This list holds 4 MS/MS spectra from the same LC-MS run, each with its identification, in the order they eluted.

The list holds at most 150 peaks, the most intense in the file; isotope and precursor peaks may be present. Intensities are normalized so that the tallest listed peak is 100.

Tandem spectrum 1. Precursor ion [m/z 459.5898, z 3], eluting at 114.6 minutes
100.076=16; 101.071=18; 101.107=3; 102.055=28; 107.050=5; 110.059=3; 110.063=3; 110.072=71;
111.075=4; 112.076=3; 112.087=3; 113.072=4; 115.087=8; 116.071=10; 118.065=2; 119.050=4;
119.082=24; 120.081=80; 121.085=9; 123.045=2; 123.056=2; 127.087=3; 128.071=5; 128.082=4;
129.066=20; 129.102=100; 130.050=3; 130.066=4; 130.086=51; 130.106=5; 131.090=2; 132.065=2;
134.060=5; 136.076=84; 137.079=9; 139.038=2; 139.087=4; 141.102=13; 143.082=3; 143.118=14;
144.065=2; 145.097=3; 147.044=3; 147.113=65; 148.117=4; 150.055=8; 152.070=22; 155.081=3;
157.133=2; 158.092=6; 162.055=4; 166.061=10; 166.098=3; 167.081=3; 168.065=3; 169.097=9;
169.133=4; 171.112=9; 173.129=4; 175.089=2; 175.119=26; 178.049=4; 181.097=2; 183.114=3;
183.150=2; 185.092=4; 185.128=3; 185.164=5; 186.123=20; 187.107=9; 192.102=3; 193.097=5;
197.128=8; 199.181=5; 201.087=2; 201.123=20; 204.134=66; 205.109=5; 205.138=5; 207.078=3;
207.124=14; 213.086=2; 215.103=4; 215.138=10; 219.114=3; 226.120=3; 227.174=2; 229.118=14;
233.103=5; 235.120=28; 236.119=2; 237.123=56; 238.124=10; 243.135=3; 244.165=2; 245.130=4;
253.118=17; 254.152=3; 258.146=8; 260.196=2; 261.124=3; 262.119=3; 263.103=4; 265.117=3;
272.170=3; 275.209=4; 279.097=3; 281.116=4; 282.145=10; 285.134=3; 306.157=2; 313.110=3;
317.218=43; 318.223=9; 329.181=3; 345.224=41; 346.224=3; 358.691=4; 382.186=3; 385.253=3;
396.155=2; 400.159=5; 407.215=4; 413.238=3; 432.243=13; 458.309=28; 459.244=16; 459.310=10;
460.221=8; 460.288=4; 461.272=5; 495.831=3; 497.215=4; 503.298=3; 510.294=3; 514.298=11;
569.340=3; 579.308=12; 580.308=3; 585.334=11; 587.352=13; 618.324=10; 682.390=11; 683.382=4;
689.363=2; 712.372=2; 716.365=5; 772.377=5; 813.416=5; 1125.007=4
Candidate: VELAPPSPAEIPR with an M+1 precursor - 0.90
Cleavages seen: 9 of 12 | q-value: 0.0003 | Precursor neutral mass: 1375.748 Da (M+1 peak)
Interpreted peaks: 102.055 immonium E, 112.087 immonium R-NH3, 158.092 y1-NH3, 175.119 y1, 201.123 a2, 229.118 b2, 272.170 y2, 385.253 y3, 413.238 b4, 510.294 b5, 514.298 y4, 585.334 y5, 682.390 y6

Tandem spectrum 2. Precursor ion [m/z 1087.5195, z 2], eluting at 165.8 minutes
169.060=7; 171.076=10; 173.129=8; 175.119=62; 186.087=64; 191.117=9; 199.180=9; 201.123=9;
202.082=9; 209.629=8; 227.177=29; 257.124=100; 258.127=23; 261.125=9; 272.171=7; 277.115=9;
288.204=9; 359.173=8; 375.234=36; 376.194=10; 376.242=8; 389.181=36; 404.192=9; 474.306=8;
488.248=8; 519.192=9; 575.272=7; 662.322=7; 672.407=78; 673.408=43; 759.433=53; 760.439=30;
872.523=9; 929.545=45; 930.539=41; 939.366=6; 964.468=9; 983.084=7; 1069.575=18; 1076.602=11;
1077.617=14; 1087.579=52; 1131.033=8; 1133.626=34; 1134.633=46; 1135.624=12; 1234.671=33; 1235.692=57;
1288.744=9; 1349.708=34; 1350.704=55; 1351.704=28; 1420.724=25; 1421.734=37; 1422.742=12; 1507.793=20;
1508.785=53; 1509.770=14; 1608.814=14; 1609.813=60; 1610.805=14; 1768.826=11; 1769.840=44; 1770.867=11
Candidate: ANAFC[Carbamidomethyl]TSADTGFGLSPTVSLR with an M+2 precursor - 0.99
Cleavages seen: 18 of 20 | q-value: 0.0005 | Precursor neutral mass: 2173.024 Da (M+2 peak)
Interpreted peaks: 169.060 b2-NH3, 173.129 int(LS-CO), 175.119 y1, 186.087 b2, 201.123 int(LS), 257.124 b3, 258.127 b3 iso1, 288.204 y2, 375.234 y3, 404.192 b4, 474.306 y4, 672.407 y6, 673.408 y6 iso1, 759.433 y7, 760.439 y7 iso1, 872.523 y8, 929.545 y9, 1076.602 y10, 1133.626 y11, 1134.633 y11 iso1, 1234.671 y12, 1349.708 y13, 1350.704 y13 iso1, 1351.704 y13 iso2, 1420.724 y14, 1421.734 y14 iso1, 1422.742 y14 iso2, 1507.793 y15, 1508.785 y15 iso1, 1608.814 y16, 1609.813 y16 iso1, 1610.805 y16 iso2, 1768.826 y17, 1769.840 y17 iso1

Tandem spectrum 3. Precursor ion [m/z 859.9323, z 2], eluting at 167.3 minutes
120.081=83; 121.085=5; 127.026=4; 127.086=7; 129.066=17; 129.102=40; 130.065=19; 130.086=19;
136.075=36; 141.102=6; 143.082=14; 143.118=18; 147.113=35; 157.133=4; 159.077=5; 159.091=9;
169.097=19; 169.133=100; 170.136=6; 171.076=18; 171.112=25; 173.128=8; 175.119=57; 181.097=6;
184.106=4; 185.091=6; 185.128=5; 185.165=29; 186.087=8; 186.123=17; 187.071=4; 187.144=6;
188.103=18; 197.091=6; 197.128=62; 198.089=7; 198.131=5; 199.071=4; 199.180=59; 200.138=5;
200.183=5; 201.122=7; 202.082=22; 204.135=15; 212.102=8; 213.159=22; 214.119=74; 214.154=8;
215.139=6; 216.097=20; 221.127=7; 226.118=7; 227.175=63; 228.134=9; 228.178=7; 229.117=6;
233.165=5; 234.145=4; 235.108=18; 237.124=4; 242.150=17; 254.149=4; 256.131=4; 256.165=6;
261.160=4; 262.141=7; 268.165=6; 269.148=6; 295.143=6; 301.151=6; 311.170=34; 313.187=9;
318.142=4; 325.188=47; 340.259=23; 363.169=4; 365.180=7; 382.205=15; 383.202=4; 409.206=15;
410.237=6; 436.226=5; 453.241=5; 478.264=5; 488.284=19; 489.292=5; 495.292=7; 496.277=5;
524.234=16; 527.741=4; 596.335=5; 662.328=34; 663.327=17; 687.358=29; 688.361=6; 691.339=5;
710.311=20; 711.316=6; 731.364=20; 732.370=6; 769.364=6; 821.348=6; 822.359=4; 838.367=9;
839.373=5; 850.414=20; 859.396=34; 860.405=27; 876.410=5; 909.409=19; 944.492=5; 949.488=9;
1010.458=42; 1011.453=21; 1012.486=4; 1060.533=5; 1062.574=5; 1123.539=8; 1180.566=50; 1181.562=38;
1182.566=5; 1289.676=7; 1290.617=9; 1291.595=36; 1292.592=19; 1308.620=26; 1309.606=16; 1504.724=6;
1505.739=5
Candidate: VNPVQGITAQWDFDK with an M+1 precursor - 0.99
Cleavages seen: 13 of 14 | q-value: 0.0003 | Precursor neutral mass: 1717.850 Da (M+1 peak)
Interpreted peaks: 120.081 immonium F, 121.085 immonium F iso1, 129.102 y1-H2O, 130.086 y1-NH3, 147.113 y1, 159.091 immonium W, 186.123 a2, 197.091 b2-NH3, 214.119 b2, 262.141 y2, 301.151 int(TAQ), 311.170 b3, 325.188 int(PVQ), 382.205 int(PVQG), 409.206 y3, 410.237 b4, 495.292 int(PVQGI), 524.234 y4, 596.335 int(PVQGIT), 710.311 y5, 711.316 y5 iso1, 821.348 y6-NH3, 838.367 y6, 839.373 y6 iso1, 850.414 precursor-H2O^2+, 909.409 y7, 1010.458 y8, 1011.453 y8 iso1, 1123.539 y9, 1180.566 y10, 1181.562 y10 iso1, 1182.566 y10 iso2, 1290.617 y11-H2O, 1291.595 y11-NH3, 1292.592 y11-NH3 iso1, 1308.620 y11, 1504.724 y13, 1505.739 y13 iso1

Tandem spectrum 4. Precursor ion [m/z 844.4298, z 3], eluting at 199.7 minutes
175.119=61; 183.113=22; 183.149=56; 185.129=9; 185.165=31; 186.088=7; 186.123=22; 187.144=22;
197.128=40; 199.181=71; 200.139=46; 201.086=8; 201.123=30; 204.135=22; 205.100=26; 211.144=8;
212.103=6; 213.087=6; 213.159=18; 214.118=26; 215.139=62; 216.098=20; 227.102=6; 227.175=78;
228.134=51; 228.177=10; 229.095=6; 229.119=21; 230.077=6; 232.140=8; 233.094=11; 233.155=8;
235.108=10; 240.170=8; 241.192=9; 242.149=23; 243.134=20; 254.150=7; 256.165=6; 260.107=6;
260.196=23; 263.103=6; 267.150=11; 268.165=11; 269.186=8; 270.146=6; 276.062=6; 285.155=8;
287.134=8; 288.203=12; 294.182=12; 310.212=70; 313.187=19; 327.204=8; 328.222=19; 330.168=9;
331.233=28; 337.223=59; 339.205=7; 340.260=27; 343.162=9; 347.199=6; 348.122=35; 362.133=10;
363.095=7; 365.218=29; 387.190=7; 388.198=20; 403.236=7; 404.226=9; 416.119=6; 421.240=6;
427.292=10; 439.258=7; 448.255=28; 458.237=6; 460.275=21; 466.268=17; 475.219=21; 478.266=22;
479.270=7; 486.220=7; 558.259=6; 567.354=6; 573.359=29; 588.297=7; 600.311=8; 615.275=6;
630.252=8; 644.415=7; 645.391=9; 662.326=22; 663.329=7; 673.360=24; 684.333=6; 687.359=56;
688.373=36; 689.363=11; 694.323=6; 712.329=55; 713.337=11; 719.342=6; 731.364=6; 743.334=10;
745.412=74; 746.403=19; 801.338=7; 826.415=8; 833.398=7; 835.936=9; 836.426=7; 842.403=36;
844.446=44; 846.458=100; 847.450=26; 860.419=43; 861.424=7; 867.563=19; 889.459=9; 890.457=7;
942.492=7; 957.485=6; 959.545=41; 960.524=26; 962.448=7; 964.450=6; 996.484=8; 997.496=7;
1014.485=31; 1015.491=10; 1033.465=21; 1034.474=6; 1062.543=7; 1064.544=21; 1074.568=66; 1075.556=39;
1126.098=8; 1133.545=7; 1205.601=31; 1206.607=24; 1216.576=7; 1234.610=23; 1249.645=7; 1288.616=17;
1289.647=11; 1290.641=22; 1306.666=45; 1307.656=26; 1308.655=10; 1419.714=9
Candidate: LTLVC[Carbamidomethyl]DSAPGPITMDLTGDLEALK with an M+1 precursor - 0.99
Cleavages seen: 15 of 23 | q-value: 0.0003 | Precursor neutral mass: 2530.268 Da (M+1 peak)
Interpreted peaks: 187.144 a2, 197.128 b2-H2O, 215.139 b2, 260.196 y2, 268.165 int(GPI), 310.212 b3-H2O, 328.222 b3, 330.168 int(DLT), 331.233 y3, 348.122 int(TMD), 363.095 int(C[Carbamidomethyl]DS), 365.218 int(PGPI), 387.190 int(DLTG), 427.292 b4, 460.275 y4, 466.268 int(PGPIT), 558.259 int(PITMD), 573.359 y5, 684.333 b6-H2O, 745.412 y7, 835.936 y16^2+, 842.403 b8-H2O, 846.458 y8, 860.419 b8, 861.424 b8 iso1, 959.545 y9, 996.484 b10-H2O, 997.496 b10-H2O iso1, 1014.485 b10, 1015.491 b10 iso1, 1074.568 y10, 1205.601 y11, 1206.607 y11 iso1, 1306.666 y12

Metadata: organism=Taeniopygia guttata. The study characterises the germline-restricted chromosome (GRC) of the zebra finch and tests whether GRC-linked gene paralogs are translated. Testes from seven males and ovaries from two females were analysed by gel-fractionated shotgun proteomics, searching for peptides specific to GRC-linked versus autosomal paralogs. Sample details: run type: fraction series; extract: RIPA buffer protein extract, SDS-PAGE in-gel tryptic digest. Protease used: trypsin. Spectra were acquired by HCD fragmentation; the instrument was Q Exactive.